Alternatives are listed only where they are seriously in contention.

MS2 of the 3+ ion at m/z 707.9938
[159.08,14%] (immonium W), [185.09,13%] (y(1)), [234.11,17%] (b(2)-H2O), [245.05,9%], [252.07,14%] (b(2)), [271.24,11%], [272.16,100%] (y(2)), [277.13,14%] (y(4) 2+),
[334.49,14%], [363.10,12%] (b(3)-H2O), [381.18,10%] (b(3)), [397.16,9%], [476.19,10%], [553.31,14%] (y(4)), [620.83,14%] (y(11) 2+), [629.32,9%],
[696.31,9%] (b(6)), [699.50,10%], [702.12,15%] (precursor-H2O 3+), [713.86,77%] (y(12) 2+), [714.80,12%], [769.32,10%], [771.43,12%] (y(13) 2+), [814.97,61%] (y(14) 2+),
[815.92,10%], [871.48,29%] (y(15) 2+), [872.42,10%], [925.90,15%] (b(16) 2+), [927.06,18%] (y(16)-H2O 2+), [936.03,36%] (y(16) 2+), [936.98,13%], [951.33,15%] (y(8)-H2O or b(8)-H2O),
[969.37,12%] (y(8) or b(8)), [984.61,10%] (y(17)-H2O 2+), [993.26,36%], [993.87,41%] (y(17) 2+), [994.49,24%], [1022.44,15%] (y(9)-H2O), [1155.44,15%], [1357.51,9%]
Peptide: K(+8.01)DELSDWSLAGEDDR(+10.01)DSR(+10.01), probability 99%
Mods: a heavy SILAC label on K1, a heavy SILAC label on R15 and a heavy SILAC label on R18 | Elemental formula: C67[13C]18H132N16[15N]10O36 | Theoretical neutral mass: 2120.9605 Da | Matched intensity: 73% | Protein match: RNA-binding protein FXR1 (FXR1, P51114) | Organism: Homo sapiens | Precursor neutral mass: 2120.960 Da

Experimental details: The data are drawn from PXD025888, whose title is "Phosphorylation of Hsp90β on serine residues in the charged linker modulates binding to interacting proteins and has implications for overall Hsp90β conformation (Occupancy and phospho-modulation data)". The sample is from Homo sapiens. These spectra were measured on Orbitrap Fusion. Fragments were measured at unit resolution, so match them within 0.5 m/z.